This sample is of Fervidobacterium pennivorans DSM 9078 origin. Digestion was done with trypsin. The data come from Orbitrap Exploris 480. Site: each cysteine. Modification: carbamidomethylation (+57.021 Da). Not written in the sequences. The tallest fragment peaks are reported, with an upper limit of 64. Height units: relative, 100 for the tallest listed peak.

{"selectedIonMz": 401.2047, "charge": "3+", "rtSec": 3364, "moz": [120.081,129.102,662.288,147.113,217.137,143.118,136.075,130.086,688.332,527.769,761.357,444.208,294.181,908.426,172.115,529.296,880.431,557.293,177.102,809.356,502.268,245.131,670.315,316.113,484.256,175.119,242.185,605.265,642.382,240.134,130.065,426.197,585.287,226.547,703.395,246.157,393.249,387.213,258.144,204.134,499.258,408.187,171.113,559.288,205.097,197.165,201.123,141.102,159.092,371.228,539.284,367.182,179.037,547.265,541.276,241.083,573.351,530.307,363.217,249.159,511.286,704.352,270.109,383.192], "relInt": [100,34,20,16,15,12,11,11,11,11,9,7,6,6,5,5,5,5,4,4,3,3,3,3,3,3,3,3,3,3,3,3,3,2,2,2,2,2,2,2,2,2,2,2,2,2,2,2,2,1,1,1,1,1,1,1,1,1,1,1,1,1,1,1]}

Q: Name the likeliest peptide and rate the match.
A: FGFRGEDVFK
Conf.: almost certain

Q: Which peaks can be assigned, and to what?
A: y1 +K 147.113, y2 +F 294.181, y3 +V 393.249, y8^2+ 499.258, y9^2+ +G 527.769, b2 +FG 205.097, b7 809.356, b8 +V 908.426, y1-H2O 129.102, y1-NH3 130.086, a2 177.102, a8 880.431, imm. F 120.081